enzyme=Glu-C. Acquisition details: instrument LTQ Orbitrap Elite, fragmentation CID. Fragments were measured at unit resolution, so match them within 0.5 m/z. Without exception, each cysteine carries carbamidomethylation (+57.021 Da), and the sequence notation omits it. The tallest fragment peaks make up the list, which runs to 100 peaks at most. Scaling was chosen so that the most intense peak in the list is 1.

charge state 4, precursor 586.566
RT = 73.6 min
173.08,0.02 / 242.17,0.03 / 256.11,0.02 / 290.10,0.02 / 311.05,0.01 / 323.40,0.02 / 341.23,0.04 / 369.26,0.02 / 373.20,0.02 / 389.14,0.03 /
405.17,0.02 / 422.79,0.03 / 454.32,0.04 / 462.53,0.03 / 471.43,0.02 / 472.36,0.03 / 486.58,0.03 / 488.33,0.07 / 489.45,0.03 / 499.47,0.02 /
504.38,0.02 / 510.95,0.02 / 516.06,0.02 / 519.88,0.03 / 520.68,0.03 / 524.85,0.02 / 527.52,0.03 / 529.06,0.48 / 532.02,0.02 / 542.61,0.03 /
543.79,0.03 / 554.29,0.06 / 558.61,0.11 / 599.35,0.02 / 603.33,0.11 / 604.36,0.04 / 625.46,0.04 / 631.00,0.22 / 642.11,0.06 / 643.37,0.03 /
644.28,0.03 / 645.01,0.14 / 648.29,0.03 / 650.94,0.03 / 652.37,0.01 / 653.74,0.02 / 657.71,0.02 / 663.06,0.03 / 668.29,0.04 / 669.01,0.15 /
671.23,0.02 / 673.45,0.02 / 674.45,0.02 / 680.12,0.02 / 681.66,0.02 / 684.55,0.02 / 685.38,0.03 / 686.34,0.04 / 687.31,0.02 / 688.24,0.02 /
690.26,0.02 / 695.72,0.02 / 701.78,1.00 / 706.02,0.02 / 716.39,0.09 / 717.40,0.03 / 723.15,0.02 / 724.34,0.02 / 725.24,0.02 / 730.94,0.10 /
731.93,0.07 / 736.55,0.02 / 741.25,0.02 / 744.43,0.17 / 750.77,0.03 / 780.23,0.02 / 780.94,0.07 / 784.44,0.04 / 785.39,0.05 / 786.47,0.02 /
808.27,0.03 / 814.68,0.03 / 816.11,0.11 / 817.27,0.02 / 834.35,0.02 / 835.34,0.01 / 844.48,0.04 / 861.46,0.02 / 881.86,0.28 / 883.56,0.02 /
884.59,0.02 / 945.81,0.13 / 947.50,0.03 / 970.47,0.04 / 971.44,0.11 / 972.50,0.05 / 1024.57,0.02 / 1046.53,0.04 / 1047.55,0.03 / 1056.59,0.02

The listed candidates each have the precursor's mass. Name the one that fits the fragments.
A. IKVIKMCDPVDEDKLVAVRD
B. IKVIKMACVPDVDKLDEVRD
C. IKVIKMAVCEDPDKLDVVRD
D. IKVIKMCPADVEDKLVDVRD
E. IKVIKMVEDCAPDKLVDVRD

Answer: C
Per candidate, the matched b and y ions number 15 for A, 21 for B, 32 for C, 25 for D and 28 for E.

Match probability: 0.99
Peak labels:
  701.78 y18^3
  529.06 y9^2
  881.86 y15^2
  631.00 y16^3
  744.43 y19^3
  945.81 y16^2
  603.33 y5
  816.11 y14^2
  730.94 y12^2
  716.39 y6
  488.33 y4
  341.23 b3
  454.32 b4
  604.36 y5 M+1
  784.44 b7
  844.48 y7
  242.17 b2
  489.45 y4 M+1
  717.40 y6 M+1
  650.94 y11^2
  389.14 y3
  883.56 b8
  1056.59 y9